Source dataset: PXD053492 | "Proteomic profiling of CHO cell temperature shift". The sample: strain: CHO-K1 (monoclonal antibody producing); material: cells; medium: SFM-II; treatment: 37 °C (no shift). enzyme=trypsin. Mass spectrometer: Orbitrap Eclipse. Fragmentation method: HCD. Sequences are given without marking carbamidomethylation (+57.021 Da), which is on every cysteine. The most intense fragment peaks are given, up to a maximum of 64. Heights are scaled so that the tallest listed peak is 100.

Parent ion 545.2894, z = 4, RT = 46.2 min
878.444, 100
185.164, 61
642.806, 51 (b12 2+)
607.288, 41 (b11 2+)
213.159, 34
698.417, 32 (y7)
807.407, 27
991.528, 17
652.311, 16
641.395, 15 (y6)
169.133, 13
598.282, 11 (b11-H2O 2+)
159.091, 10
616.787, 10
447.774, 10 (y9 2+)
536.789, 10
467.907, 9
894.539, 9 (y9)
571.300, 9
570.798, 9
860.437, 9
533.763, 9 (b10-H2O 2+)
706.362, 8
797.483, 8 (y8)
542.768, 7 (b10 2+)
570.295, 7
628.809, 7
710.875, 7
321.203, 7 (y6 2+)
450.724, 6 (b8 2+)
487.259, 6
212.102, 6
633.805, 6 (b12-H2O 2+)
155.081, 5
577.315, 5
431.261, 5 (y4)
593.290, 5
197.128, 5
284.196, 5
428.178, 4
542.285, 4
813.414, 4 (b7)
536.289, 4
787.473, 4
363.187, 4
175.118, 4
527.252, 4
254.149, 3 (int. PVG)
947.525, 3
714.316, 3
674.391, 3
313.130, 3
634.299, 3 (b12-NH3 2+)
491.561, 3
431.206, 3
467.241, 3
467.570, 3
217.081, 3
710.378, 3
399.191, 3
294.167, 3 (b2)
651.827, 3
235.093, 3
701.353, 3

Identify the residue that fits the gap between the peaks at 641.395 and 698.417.
The distance between the peaks is 57.022, which fits the residue mass of glycine (G), 57.021.

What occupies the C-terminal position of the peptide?
K, that is, lysine.

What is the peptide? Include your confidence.
1) HRLPHGDSPSEAPVGPLGQVK | very high

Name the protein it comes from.
Extended synaptotagmin-1 (Esyt1, A0A8C2MCB3), residues 944 to 964.

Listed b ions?
b2, b7, b8, b10, b11 and b12.

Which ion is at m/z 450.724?
m/z 450.724, ion b8 2+, the first 8 residues (HRLPHGDS), charge 2+.

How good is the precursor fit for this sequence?
Compared with the calculated m/z (545.2908), the error amounts to -2.6 ppm.